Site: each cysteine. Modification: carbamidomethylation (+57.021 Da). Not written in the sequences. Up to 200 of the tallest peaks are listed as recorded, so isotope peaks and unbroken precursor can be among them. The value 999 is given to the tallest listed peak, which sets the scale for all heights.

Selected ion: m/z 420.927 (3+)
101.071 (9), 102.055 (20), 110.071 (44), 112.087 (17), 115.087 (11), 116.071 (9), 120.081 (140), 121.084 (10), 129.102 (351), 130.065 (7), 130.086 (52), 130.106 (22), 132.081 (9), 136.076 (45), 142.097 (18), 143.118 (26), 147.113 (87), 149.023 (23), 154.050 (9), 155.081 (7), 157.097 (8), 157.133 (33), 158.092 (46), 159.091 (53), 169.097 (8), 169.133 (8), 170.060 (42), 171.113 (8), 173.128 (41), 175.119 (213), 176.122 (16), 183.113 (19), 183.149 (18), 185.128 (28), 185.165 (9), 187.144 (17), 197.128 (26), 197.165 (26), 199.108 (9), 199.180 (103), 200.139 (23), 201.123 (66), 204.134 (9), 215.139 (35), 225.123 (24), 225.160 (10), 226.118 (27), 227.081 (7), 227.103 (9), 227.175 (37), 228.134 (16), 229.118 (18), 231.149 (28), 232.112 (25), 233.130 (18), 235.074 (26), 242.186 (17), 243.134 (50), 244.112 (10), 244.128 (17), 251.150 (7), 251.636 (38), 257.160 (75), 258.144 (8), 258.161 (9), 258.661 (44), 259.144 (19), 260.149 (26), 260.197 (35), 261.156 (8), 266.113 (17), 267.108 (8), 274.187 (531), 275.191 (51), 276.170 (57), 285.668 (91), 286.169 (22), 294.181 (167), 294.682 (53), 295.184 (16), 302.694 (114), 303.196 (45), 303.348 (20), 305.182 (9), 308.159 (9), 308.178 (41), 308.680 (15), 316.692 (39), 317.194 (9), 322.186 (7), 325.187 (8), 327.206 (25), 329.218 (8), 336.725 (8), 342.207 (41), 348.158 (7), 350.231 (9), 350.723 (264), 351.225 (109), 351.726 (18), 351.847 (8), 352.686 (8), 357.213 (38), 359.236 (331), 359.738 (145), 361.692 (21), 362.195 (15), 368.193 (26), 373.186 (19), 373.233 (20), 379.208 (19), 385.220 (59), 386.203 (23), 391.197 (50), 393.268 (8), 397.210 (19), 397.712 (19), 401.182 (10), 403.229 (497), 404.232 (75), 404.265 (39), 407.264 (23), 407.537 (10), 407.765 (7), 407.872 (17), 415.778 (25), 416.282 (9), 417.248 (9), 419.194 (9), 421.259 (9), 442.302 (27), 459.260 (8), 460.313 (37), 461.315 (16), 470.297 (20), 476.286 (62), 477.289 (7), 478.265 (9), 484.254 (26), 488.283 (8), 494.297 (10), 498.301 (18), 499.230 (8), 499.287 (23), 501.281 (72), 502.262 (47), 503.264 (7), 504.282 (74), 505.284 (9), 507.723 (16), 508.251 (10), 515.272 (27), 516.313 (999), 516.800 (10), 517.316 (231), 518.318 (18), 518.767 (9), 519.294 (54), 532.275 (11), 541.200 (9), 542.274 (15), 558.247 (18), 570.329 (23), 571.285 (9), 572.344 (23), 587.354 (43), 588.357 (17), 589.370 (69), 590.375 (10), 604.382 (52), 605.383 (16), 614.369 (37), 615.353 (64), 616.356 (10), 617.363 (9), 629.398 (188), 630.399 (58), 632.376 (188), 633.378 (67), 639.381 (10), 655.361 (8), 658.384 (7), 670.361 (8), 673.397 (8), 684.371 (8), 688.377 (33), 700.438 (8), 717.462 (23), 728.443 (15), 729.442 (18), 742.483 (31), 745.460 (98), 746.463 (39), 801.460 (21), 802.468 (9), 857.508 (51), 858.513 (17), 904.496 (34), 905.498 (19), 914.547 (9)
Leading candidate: KYVQILIEVR
Confidence: toss-up
Runners-up: KYVQILEIVR (long shot)
The peaks leave doubt about the order of one residue pair.
Measured neutral mass: 1259.759 Da
Peaks accounted for, taking the likeliest candidate:
y1	175.119
y2	274.187
y3	403.229
y4	516.313
y4++	258.661
y5	629.398
y6	742.483
b4	519.294
b4++	260.149
b5	632.376
b5++	316.692
b6	745.460
b6++	373.233
b8++	494.297
y1-NH3	158.092
y2-NH3	257.160
y3-H2O	385.220
y3-NH3	386.203
y4-H2O	498.301
y4-NH3	499.287
b4-H2O	501.281
b4-NH3	502.262
b4-NH3++	251.636
b5-H2O	614.369
b5-NH3	615.353
b5-NH3++	308.178
a5	604.382
a6	717.462
IL-CO internal	199.180
VQ-CO internal	200.139
EV-CO internal	201.123
IE-CO internal	215.139
IE-H2O internal	225.123
IL internal	227.175
VQ internal	228.134
EV internal	229.118
IE internal	243.134
YVQ internal	391.197
YVQI internal	504.282
Q immonium	101.071
E immonium	102.055
R-NH3 immonium	112.087
Y immonium	136.076
y1 M+1	176.122
y2-NH3 M+1	258.161
y2 M+1	275.191
b5-NH3++ M+1	308.680
b5++ M+1	317.194
y3 M+1	404.232
b4-NH3 M+1	503.264
YVQI internal M+1	505.284
y4 M+1	517.316
y4 M+2	518.318
a5 M+1	605.383
b5-NH3 M+1	616.356
y5 M+1	630.399
b5 M+1	633.378
b6 M+1	746.463

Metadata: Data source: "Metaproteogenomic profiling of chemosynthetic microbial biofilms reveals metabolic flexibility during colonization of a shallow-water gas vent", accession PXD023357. The sample: organism: microbial mat metagenome (Epsilon- and Gammaproteobacteria); material: filamentous microbial biofilm; setting: shallow-water marine gas vent, about 3 m depth; extract: total protein, Laemmli buffer and urea, in-gel trypsin digest; method: label-free nanoLC-MS/MS, C18, Q Exactive HF, data-dependent acquisition. The peptides come from proteins digested with trypsin.